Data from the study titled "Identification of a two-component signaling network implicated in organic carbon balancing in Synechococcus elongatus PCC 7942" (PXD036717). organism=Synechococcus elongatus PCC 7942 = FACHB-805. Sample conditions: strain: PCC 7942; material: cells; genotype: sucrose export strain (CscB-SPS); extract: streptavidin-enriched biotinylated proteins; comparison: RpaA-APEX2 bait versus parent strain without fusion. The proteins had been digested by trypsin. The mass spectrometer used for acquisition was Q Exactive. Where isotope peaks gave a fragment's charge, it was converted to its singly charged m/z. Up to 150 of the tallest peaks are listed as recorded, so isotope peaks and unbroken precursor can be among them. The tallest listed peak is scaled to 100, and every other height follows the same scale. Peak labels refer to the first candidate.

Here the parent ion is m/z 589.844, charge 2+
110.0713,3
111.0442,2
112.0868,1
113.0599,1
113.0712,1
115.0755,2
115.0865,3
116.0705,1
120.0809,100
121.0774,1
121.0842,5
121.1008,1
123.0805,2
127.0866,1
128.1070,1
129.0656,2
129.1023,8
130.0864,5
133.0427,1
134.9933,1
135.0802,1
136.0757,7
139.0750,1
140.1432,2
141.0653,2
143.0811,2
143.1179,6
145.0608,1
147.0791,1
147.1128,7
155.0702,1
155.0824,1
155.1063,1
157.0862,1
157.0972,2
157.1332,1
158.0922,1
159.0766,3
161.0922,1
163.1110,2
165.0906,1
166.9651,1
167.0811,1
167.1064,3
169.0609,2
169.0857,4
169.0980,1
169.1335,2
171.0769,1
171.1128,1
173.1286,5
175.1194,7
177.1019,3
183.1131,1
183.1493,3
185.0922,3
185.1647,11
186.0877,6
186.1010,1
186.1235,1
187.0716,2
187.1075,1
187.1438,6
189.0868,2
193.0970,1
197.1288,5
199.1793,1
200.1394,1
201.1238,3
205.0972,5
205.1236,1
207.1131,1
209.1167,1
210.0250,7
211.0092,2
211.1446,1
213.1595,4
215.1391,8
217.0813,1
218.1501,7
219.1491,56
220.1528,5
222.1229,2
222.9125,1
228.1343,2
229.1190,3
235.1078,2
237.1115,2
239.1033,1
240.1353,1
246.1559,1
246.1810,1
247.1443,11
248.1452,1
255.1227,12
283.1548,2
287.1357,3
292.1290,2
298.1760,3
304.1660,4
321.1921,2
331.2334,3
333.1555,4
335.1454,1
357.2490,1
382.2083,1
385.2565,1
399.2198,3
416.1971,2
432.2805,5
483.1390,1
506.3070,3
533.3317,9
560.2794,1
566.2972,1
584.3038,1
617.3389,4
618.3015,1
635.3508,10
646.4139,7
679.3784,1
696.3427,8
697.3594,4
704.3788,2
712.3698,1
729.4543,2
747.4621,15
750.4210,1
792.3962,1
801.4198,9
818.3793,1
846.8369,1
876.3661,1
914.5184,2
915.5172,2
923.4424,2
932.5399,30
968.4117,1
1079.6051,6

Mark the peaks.
147.1128 y1, 218.1501 y2, 331.2334 y3, 432.2805 y4, 533.3317 y5, 646.4139 y6, 747.4621 y7, 932.5399 y9, 1079.6051 y10, 247.1443 b2, 304.1660 b3, 129.1023 y1-H2O, 130.0864 y1-NH3, 200.1394 y2-H2O, 201.1238 y2-NH3, 729.4543 y7-H2O, 915.5172 y9-NH3, 219.1491 a2, 158.0922 int. GQ-CO, 177.1019 int. FG-CO, 186.0877 int. GQ, 187.1438 int. TL-CO, 197.1288 int. TL-H2O, 205.0972 int. FG, 215.1391 int. TL, 287.1357 int. GQT, 333.1555 int. FGQ, 120.0809 Imm-F, 121.0842 Imm-F 13C, 220.1528 a2 13C, 248.1452 b2 13C

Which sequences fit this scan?
VFGQTLTTLAK, probability 99%

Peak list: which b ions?
b2 and b3.